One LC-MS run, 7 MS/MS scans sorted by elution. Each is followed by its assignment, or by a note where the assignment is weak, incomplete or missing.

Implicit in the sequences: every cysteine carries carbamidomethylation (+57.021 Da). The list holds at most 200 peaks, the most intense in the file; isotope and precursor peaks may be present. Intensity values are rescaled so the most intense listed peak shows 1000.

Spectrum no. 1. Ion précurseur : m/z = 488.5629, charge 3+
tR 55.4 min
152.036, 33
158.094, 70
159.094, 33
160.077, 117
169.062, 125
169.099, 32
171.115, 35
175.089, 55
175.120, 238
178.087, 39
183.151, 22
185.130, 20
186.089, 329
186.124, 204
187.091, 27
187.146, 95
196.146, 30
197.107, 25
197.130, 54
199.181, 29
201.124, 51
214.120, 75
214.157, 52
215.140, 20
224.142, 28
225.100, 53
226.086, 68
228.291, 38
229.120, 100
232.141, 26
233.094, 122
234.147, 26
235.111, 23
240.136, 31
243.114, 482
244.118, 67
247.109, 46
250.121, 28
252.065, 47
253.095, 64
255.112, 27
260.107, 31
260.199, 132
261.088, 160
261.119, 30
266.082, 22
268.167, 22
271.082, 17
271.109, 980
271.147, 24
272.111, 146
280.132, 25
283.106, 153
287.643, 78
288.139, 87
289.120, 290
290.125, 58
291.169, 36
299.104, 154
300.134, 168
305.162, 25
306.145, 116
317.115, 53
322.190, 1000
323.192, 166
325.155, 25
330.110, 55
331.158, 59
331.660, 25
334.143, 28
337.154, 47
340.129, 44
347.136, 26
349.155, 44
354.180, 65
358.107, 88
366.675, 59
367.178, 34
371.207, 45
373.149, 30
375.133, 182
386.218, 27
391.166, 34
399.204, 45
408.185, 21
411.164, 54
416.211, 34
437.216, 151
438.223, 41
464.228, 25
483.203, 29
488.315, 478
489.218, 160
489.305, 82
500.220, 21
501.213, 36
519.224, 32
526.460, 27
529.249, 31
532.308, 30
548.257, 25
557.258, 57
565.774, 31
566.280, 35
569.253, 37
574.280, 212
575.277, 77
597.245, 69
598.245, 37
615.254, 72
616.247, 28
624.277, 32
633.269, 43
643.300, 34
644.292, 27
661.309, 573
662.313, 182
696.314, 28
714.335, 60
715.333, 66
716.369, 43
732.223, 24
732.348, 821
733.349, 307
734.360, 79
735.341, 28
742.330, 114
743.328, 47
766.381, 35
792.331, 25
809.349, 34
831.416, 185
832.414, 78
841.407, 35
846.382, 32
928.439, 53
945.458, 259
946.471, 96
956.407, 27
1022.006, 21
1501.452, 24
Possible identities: {"[+42.0106]-QYGQNVASHDFR": "90%"}
Molecular formula: C63H90N20O21
Theoretical neutral mass: 1462.6589 Da
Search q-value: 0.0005
Ion assignments: 322.190 (y2), 732.348 (y6), 661.309 (y5), 186.089 (internal GQ), 733.349 (y6 M+1), 945.458 (y8), 175.120 (y1), 574.280 (y4), 186.124 (internal NV-28), 831.416 (y7), 662.313 (y5 M+1), 300.134 (internal GQN), 323.192 (y2 M+1), 437.216 (y3), 306.145 (a2), 287.643 (y4^2), 832.414 (y7 M+1), 214.120 (internal NV), 615.254 (b5-18), 158.094 (y1-17), 253.095 (internal HD), 331.158 (y5^2), 366.675 (y6^2), 557.258 (y10-17^2), 411.164 (internal ASHD), 317.115 (b2-17), 928.439 (y8-17), 225.100 (internal SH), 399.204 (internal GQNV), 340.129 (internal SHD), 349.155 (internal YGQ), 633.269 (b5), 438.223 (y3 M+1), 501.213 (b4-18), 566.280 (y10^2 M+1), 171.115 (internal VA), 391.166 (b3), 643.300 (y5-18), 367.178 (y6^2 M+1), 416.211 (y7^2), 519.224 (b4), 565.774 (y10^2), 373.149 (b3-18), 616.247 (b5-17), 334.143 (b2), 187.091 (internal GQ M+1), 305.162 (y2-17), 464.228 (y8-18^2), 197.107 (internal SH-28), 331.660 (y5^2 M+1)

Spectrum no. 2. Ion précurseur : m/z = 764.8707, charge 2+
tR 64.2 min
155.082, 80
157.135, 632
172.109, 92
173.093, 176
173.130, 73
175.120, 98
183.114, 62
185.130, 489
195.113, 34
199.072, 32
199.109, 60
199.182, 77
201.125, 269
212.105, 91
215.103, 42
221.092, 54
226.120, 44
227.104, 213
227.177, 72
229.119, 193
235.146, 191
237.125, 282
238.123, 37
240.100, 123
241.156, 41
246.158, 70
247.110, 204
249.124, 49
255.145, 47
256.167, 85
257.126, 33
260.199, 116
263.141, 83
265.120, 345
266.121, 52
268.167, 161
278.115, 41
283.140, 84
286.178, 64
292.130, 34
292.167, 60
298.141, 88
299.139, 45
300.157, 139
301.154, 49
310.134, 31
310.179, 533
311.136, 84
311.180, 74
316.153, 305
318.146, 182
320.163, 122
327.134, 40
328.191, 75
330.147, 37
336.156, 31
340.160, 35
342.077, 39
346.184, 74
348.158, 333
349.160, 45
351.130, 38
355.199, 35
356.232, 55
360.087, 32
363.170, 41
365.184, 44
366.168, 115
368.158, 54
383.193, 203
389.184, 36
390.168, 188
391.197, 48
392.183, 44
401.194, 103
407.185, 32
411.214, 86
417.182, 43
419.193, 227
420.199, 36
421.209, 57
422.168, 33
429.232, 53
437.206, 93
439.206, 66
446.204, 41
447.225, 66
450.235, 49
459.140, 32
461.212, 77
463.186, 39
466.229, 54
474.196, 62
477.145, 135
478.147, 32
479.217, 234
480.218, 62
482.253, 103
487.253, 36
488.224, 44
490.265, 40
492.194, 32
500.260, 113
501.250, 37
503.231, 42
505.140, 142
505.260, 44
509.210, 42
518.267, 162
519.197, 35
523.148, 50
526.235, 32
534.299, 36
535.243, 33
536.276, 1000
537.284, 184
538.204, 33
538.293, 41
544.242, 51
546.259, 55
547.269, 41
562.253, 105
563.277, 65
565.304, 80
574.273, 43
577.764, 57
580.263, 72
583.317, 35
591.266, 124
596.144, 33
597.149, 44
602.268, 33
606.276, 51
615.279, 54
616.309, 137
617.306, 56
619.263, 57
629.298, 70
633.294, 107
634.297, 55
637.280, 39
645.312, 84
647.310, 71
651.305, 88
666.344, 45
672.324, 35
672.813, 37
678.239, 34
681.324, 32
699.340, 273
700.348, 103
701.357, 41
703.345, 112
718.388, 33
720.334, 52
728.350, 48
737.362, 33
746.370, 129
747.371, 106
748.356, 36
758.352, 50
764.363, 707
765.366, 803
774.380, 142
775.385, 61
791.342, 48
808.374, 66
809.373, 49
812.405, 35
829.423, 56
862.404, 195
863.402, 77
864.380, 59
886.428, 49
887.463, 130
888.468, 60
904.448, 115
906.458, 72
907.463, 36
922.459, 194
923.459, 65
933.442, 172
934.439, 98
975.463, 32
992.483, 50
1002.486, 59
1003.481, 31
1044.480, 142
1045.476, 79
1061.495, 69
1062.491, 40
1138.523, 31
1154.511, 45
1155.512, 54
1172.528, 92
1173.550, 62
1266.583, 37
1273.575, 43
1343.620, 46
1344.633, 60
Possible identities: {"ALATQ[-17.0265]QAYYPEYK": "60%", "ALATQQ[-17.0265]AYYPEYK": "15%"}
Positional isomers that this scan does not fully resolve.
Ion assignments (best match): 536.276 (y4), 157.135 (a2), 310.179 (y2), 185.130 (b2), 699.340 (y5), 862.404 (y6), 390.168 (internal YPE), 537.284 (y4 M+1), 933.442 (y7), 518.267 (y4-18), 268.167 (internal LAT-18), 1044.480 (y8-17), 700.348 (y5 M+1), 934.439 (y7 M+1), 1172.528 (y9), 256.167 (b3), 311.136 (internal Q[-17.0265]QA), 1045.476 (y8-17 M+1), 863.402 (y6 M+1), 311.180 (y2 M+1), 1061.495 (y8), 286.178 (internal LAT), 292.167 (y2-18), 577.764 (y9-18^2), 421.209 (y3-18), 1155.512 (y9-17), 450.235 (b5-18), 1273.575 (y10), 701.357 (y5 M+2), 363.170 (internal QAY), 1062.491 (y8 M+1), 672.813 (y11^2), 812.405 (b8-18), 526.235 (internal QAYY), 681.324 (y5-18), 975.463 (b9-18)

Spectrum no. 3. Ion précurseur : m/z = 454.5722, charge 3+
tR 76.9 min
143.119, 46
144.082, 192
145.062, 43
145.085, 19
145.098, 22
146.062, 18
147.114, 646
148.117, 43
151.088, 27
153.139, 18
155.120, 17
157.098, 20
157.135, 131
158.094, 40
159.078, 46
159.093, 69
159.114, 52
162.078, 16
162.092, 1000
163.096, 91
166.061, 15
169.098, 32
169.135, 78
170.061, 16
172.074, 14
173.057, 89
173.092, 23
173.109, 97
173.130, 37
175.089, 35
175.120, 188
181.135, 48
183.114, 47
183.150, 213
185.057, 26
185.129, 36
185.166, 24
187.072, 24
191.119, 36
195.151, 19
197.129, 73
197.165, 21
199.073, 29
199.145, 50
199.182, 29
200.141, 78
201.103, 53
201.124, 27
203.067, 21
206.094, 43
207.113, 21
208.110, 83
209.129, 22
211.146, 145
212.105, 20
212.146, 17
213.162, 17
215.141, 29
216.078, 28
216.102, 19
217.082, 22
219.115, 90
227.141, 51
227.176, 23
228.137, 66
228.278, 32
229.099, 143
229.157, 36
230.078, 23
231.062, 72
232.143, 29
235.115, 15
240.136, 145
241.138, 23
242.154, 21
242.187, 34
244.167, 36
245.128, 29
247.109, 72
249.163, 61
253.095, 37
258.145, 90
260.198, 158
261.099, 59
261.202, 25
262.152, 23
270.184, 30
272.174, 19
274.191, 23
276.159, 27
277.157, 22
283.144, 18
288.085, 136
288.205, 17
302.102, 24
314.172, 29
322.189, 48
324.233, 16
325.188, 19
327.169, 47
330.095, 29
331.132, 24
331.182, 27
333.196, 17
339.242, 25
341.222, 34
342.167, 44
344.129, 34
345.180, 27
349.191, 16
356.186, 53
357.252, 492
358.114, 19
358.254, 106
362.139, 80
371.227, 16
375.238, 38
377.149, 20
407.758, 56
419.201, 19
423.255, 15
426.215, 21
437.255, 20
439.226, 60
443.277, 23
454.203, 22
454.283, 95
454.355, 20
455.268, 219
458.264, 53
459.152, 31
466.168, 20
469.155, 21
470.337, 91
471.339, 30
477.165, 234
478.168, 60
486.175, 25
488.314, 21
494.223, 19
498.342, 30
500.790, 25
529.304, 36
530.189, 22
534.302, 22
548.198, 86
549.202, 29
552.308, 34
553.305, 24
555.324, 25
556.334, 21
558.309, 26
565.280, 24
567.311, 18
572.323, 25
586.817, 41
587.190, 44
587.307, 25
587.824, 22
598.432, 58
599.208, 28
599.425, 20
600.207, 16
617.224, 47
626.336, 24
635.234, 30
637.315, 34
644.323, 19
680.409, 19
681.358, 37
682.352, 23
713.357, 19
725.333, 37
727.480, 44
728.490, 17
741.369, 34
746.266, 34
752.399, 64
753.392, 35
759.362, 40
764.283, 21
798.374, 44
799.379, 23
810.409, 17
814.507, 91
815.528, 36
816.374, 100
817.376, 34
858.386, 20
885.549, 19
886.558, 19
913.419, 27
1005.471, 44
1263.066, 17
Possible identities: {"[+42.0106]-FGDDASEKIPLK": "90%"}
Molecular formula: C61H96N14O21
Theoretical neutral mass: 1360.6874 Da
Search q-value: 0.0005
Ion assignments: 162.092 (a1), 147.114 (y1), 357.252 (y3), 477.165 (b4), 183.150 (internal IP-28), 260.198 (y2), 211.146 (internal IP), 240.136 (internal EK-18), 229.099 (b2-18), 288.085 (internal GDD), 358.254 (y3 M+1), 163.096 (a1 M+1), 814.507 (y7), 470.337 (y4), 219.115 (a2), 258.145 (internal EK), 173.057 (internal GD), 548.198 (b5), 362.139 (b3), 231.062 (internal DD), 247.109 (b2), 478.168 (b4 M+1), 598.432 (y5), 407.758 (y7^2), 458.264 (internal SEKI), 327.169 (internal SEK-18), 617.224 (b6-18), 159.078 (internal AS), 727.480 (y6), 145.062 (internal GD-28), 148.117 (y1 M+1), 586.817 (y11^2), 681.358 (prec^2), 242.187 (y2-18), 344.129 (b3-18), 746.266 (b7-18), 459.152 (b4-18), 471.339 (y4 M+1), 635.234 (b6), 549.202 (b5 M+1), 199.073 (internal SE-18), 345.180 (internal SEK), 558.309 (y10^2), 339.242 (y3-18), 500.790 (y9^2), 261.202 (y2 M+1), 187.072 (internal DA), 302.102 (internal DDA), 241.138 (internal EK-18 M+1), 443.277 (y8^2), 530.189 (b5-18), 217.082 (internal SE), 203.067 (internal DD-28), 764.283 (b7), 494.223 (b9-18^2), 885.549 (y8), 886.558 (y8 M+1), 324.233 (internal IPL)

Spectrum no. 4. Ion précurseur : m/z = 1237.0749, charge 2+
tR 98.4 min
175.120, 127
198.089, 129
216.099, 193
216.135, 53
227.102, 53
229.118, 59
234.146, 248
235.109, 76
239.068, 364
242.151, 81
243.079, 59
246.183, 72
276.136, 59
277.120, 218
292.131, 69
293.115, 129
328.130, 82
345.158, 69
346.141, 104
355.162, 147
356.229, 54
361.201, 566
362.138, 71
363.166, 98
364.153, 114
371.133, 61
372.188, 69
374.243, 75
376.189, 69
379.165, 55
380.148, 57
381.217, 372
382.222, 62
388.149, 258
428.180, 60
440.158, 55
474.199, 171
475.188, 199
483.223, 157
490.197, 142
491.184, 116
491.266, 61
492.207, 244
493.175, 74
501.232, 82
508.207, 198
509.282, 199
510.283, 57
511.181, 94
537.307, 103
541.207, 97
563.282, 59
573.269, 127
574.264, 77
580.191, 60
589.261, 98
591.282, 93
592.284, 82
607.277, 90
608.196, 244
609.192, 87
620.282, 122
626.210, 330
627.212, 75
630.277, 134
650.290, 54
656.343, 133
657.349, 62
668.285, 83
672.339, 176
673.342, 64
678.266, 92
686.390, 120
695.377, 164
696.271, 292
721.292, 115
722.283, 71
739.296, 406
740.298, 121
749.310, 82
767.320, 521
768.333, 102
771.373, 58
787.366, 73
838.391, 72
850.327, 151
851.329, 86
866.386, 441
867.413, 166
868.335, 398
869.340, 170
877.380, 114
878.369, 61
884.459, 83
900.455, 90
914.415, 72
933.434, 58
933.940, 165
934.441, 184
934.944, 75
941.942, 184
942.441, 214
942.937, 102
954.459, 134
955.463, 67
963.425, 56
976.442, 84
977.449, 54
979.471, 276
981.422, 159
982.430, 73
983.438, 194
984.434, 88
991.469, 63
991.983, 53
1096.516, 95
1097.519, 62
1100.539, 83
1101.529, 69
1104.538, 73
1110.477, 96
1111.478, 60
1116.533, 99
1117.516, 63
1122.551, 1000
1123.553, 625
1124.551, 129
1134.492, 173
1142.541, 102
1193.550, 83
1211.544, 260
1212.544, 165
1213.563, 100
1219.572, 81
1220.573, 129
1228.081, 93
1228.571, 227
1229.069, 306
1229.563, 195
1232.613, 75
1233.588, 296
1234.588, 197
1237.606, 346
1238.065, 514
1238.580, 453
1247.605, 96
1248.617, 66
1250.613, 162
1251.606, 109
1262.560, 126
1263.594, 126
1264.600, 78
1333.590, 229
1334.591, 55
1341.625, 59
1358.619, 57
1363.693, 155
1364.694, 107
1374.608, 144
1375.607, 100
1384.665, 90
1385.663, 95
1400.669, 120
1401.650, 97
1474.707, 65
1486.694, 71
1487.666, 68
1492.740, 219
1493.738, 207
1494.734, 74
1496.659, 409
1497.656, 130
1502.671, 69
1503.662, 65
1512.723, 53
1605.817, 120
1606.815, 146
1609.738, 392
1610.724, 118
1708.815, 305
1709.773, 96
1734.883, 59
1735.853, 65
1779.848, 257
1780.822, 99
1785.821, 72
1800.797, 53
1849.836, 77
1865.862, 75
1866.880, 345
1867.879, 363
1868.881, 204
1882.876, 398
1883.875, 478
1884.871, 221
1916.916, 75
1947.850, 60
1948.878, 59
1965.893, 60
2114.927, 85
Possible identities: {"SESGQDLEIEIQPASGDSAYQVK + a sodium ion in place of a proton (+21.982 Da) (site open)": "90%"}
Ion assignments: 1122.551 (y11), 1123.553 (y11 M+1), 739.296 (b7), 868.335 (b8), 239.068 (b2), 626.210 (b6), 1229.069 (prec-17^2 M+1), 1233.588 (y12-17), 388.149 (internal SGQD), 608.196 (b6-18), 1333.590 (b12-18), 1228.571 (prec-17^2), 1492.740 (y14), 1493.738 (y14 M+1), 1234.588 (y12-17 M+1), 1229.563 (prec-17^2 M+2), 216.099 (internal ASG), 869.340 (b8 M+1), 695.377 (y6), 1250.613 (y12), 981.422 (b9), 1363.693 (y13), 850.327 (b8-18), 1606.815 (y15 M+1), 954.459 (y9), 198.089 (internal ASG-18), 1124.551 (y11 M+2), 740.298 (b7 M+1), 1605.817 (y15), 1251.606 (y12 M+1), 1364.694 (y13 M+1), 537.307 (y4), 363.166 (internal AYQ), 1110.477 (b10), 511.181 (b5), 1228.081 (prec-18^2), 851.329 (b8-18 M+1), 1193.550 (y22^2), 1232.613 (y12-18), 627.212 (b6 M+1), 374.243 (y3), 1494.734 (y14 M+2), 493.175 (b5-18), 1104.538 (y11-18), 982.430 (b9 M+1), 246.183 (y2), 1502.671 (b14-17), 955.463 (y9 M+1), 1503.662 (b14-17 M+1), 1111.478 (b10 M+1), 428.180 (internal PASGD), 1734.883 (y16), 1334.591 (b12-18 M+1), 356.229 (y3-18)

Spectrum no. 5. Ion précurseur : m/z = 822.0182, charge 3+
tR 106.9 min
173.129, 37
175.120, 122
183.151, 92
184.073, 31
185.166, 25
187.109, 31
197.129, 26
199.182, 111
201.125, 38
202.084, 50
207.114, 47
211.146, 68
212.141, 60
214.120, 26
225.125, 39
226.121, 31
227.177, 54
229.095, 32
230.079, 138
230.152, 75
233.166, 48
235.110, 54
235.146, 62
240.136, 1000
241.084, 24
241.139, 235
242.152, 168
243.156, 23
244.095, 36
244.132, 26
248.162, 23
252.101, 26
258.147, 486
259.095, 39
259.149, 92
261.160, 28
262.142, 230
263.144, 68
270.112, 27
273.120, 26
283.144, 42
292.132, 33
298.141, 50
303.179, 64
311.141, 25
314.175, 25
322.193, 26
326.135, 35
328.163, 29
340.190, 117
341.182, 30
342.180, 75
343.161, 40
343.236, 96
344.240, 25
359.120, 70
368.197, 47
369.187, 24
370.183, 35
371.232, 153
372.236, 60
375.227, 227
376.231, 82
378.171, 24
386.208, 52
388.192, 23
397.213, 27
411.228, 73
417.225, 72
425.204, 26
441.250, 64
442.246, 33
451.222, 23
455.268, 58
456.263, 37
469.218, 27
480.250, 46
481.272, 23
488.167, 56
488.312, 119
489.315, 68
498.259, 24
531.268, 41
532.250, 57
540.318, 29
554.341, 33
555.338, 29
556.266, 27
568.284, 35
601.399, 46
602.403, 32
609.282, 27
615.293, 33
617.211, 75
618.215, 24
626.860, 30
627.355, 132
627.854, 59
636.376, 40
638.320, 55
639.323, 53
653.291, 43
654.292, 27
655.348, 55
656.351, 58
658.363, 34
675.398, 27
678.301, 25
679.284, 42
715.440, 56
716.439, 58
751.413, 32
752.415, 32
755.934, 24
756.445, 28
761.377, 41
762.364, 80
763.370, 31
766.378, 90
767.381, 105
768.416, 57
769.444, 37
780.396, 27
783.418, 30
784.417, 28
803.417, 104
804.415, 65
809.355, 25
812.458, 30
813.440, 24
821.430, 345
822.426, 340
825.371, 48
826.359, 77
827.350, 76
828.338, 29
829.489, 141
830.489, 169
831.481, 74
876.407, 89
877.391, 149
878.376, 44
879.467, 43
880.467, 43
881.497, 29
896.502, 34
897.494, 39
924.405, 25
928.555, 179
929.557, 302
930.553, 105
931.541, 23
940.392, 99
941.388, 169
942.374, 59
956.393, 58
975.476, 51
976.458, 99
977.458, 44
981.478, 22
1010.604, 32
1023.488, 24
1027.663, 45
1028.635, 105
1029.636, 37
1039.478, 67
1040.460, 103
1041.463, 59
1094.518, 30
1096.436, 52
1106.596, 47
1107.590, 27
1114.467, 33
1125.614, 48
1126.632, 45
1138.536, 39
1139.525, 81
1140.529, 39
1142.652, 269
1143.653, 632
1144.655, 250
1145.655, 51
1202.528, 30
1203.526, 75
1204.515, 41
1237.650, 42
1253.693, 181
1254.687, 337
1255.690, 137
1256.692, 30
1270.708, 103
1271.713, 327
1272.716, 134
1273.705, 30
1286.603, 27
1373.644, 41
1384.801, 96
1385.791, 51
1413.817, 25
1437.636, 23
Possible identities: {"NDEEEPLEASFYVDFM[+15.9949]N[+0.9840]NQR": "85%"}
Molecular formula: C105H150N26O41S
Theoretical neutral mass: 2463.0173 Da
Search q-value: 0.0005
Ion assignments: 941.388 (y7), 877.391 (y7-64), 230.079 (b2), 175.120 (y1), 1040.460 (y8), 976.458 (y8-64), 1139.525 (y9-64), 762.364 (y6-64), 826.359 (y6), 827.350 (b7), 617.211 (b5), 1203.526 (y9), 417.225 (y3), 359.120 (b3), 303.179 (y2), 1041.463 (y8 M+1), 956.393 (b8), 532.250 (y4), 488.167 (b4), 202.084 (a2), 977.458 (y8-64 M+1), 679.284 (y5), 1140.529 (y9-64 M+1), 615.293 (y5-64), 1114.467 (b10), 763.370 (y6-64 M+1), 618.215 (b5 M+1), 1437.636 (y11)

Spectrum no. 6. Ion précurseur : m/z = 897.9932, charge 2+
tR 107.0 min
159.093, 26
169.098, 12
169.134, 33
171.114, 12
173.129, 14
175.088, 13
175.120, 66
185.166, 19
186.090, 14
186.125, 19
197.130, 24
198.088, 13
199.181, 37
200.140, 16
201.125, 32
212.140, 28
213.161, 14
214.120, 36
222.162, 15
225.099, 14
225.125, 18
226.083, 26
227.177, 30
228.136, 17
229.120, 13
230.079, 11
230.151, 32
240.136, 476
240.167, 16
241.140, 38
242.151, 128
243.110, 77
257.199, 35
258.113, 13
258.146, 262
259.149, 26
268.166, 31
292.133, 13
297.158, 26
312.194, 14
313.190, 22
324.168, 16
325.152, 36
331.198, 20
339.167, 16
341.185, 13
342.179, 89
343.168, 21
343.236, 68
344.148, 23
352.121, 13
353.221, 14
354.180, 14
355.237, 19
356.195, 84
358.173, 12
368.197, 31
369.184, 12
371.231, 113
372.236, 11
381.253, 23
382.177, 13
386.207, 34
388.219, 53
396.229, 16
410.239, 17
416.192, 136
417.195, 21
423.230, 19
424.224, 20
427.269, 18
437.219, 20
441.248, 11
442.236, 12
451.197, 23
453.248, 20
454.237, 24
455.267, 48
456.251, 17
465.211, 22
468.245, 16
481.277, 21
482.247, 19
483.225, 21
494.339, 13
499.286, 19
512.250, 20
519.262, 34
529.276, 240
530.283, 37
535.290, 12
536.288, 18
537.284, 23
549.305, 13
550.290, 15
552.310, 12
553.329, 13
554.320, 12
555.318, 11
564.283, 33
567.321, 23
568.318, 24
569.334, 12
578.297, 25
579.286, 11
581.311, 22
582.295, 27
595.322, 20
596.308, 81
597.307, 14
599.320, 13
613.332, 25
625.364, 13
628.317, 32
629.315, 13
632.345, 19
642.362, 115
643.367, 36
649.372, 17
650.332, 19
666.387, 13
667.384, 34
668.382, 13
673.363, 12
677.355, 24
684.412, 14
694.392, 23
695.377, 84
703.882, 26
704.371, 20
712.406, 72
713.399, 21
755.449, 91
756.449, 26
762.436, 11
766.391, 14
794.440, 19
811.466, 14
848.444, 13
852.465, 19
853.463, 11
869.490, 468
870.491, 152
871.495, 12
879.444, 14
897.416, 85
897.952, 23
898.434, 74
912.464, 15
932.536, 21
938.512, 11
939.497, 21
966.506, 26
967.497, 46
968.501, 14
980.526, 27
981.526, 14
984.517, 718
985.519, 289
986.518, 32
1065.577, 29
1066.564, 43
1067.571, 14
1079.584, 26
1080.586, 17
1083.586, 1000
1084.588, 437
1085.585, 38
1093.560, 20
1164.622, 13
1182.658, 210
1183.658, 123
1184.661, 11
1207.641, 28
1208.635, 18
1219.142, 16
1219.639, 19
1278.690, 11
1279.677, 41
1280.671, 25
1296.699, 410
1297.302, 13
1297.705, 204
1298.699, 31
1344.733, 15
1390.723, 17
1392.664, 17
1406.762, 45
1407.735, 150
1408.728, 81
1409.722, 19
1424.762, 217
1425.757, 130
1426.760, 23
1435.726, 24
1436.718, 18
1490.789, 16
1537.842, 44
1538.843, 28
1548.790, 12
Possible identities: {"GSIIQNVVNN[-17.0265]LIIDGSR": "55%", "GSIIQNVVN[-17.0265]NLIIDGSR": "20%"}
Positional isomers that this scan does not fully resolve.
Ion assignments (best match): 1083.586 (y10), 984.517 (y9), 240.136 (b3-18), 869.490 (y16^2), 1084.588 (y10 M+1), 1296.699 (y12), 985.519 (y9 M+1), 258.146 (b3), 529.276 (y5-18), 1424.762 (y13), 1182.658 (y11), 1297.705 (y12 M+1), 1407.735 (y13-17), 416.192 (y4-18), 1425.757 (y13 M+1), 242.151 (internal IQ), 1183.658 (y11 M+1), 642.362 (y6-18), 371.231 (b4), 755.449 (y7-18), 342.179 (internal QNV), 695.377 (b7-17), 356.195 (internal IQN), 596.308 (b6-17), 1408.728 (y13-17 M+1), 243.110 (internal QN), 712.406 (b7), 343.236 (a4), 175.120 (y1), 455.267 (internal IQNV), 967.497 (y9-17), 1537.842 (y14), 1066.564 (y10-17), 1279.677 (y12-17), 1085.585 (y10 M+2), 241.140 (b3-18 M+1), 199.181 (internal II-28), 530.283 (y5-18 M+1), 325.152 (internal NN[-17.0265]L), 214.120 (internal NV), 643.367 (y6-18 M+1), 986.518 (y9 M+2), 201.125 (internal SI), 230.151 (a3), 1298.699 (y12 M+2), 227.177 (internal II), 1065.577 (y10-18), 1538.843 (y14 M+1), 259.149 (b3 M+1), 756.449 (y7-18 M+1), 966.506 (y9-18), 703.882 (y13-18^2), 613.332 (b6), 1280.671 (y12-17 M+1), 1426.760 (y13 M+2), 694.392 (b7-18), 313.190 (internal NVV), 481.277 (b5-18), 417.195 (y4-18 M+1), 704.371 (y13-17^2), 424.224 (internal VNN[-17.0265]L), 595.322 (b6-18), 355.237 (internal IIQ), 794.440 (b8-17), 499.286 (b5), 852.465 (y8-18), 186.125 (internal NV-28), 1409.722 (y13-17 M+2), 1067.571 (y10-17 M+1), 968.501 (y9-17 M+1), 811.466 (b8), 173.129 (internal SI-28), 597.307 (b6-17 M+1), 684.412 (a7), 353.221 (b4-18), 229.120 (internal ID), 441.248 (internal QNVV), 1184.661 (y11 M+2), 372.236 (b4 M+1), 853.463 (y8-18 M+1), 1278.690 (y12-18)

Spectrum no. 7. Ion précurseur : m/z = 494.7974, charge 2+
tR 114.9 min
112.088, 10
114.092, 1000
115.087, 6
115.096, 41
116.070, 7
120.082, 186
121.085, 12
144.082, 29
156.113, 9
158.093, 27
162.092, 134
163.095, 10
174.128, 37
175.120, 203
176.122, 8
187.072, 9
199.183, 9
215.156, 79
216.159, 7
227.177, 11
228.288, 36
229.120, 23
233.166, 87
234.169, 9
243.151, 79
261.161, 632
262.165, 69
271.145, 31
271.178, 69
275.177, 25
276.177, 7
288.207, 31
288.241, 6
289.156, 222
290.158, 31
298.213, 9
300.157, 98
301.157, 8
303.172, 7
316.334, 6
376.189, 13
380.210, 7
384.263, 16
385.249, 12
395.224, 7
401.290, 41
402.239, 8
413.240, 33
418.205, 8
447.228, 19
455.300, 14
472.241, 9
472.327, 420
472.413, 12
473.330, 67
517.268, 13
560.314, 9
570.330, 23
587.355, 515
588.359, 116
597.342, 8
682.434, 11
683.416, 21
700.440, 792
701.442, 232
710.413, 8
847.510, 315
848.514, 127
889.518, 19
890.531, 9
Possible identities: {"[+42.0106]-VFLDALLR": "85%"}
Molecular formula: C47H77N11O12
Theoretical neutral mass: 987.5753 Da
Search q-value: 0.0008
Ion assignments: 114.092 (a1), 700.440 (y6), 261.161 (a2), 587.355 (y5), 472.327 (y4), 847.510 (y7), 701.442 (y6 M+1), 289.156 (b2), 175.120 (y1), 120.082 (immonium F), 848.514 (y7 M+1), 588.359 (y5 M+1), 300.157 (internal LDA), 262.165 (a2 M+1), 271.178 (y2-17), 473.330 (y4 M+1), 115.096 (a1 M+1), 401.290 (y3), 413.240 (internal LDAL), 271.145 (b2-18), 290.158 (b2 M+1), 288.207 (y2), 158.093 (y1-17), 229.120 (internal LD), 570.330 (y5-17), 683.416 (y6-17), 447.228 (internal FLDA), 384.263 (y3-17), 455.300 (y4-17), 376.189 (internal FLD), 517.268 (b4), 121.085 (immonium F M+1), 227.177 (internal LL), 682.434 (y6-18), 112.088 (immonium R-17), 187.072 (internal DA), 298.213 (internal ALL), 199.183 (internal LL-28), 402.239 (b3), 176.122 (y1 M+1)

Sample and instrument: The sample originates from Bombyx mori. Conditions of this sample: material: whole animal; time: egg, freshly laid (white); stage: egg. Enzymatic digestion was performed using trypsin. Instrument used: Orbitrap Exploris 480. Fragmentation used: HCD.